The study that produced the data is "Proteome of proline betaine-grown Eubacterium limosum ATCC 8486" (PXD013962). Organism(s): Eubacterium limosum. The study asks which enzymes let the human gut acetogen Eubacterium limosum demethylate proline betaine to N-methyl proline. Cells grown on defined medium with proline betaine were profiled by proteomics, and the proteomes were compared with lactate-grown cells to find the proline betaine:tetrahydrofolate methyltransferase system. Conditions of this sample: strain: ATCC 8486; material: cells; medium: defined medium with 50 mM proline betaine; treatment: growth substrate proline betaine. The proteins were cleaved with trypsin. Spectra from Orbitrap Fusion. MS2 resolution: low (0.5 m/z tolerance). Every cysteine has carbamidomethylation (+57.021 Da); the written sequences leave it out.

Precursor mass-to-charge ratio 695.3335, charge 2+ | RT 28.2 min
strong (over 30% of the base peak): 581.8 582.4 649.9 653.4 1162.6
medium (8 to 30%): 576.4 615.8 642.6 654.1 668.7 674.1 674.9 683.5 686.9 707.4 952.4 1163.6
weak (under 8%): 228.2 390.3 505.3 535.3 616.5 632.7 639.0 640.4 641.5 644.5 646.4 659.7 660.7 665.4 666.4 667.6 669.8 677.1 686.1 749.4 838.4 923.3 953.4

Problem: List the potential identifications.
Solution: LNPINMMADSGAR
Certainty: 99%
Other candidates: -

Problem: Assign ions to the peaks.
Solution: 390.3 = y4, 505.3 = y5, 535.3 = b5-17, 576.4 = y6, 581.8 = y11(2+), 639.0 = y12(2+), 665.4 = b6-18, 666.4 = b6-17, 683.5 = b6, 707.4 = y7, 838.4 = y8, 952.4 = y9, 953.4 = y9 13C, 1162.6 = y11, 1163.6 = y11 13C

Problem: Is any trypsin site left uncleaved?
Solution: No, none.

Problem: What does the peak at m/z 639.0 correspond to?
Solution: m/z 639.0 is due to y12(2+), that is, the last 12 residues (NPINMMADSGAR), charge 2+.

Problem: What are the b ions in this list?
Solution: b6.

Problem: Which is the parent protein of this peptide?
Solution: DNA-directed RNA polymerase subunit beta' (rpoC, A0ABT5US91), residues 700 to 712.